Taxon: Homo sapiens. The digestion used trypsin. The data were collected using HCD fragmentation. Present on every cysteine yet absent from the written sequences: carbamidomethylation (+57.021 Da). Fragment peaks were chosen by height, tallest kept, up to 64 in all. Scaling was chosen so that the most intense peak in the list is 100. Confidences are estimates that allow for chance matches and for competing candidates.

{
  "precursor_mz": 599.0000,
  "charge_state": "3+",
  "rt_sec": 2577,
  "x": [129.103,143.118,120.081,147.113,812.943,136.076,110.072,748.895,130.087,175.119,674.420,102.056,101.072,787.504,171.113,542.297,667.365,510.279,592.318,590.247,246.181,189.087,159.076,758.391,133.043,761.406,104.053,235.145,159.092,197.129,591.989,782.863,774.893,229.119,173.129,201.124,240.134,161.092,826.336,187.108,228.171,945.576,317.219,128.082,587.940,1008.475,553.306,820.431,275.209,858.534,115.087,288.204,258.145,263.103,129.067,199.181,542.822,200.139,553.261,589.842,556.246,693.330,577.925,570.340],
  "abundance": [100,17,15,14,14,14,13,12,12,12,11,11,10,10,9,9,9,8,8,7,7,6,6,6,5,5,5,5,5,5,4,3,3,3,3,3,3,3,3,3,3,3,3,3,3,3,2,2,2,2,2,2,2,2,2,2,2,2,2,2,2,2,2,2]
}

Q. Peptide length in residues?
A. It has 16 residues.

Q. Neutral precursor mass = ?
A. Subtract 1.00728 from the m/z and multiply the result by 3: 1793.978 Da.

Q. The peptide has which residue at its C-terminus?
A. Lysine [K].

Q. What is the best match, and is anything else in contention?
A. AVKYVECSALTQKGLK
ID confidence: 0.99

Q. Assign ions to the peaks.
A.
m/z 147.11: y1
m/z 317.22: y3
m/z 674.42: y6
m/z 787.50: y7
m/z 858.53: y8
m/z 945.58: y9
m/z 553.31: y10(2+)
m/z 667.37: y12(2+)
m/z 748.90: y13(2+)
m/z 812.94: y14(2+)
m/z 542.30: y14(3+)
m/z 171.11: b2
m/z 1008.48: b9
m/z 129.10: y1-H2O
m/z 130.09: y1-NH3
m/z 143.12: a2
m/z 101.07: Imm-Q
m/z 102.06: Imm-E
m/z 133.04: Imm-C(cam)
m/z 136.08: Imm-Y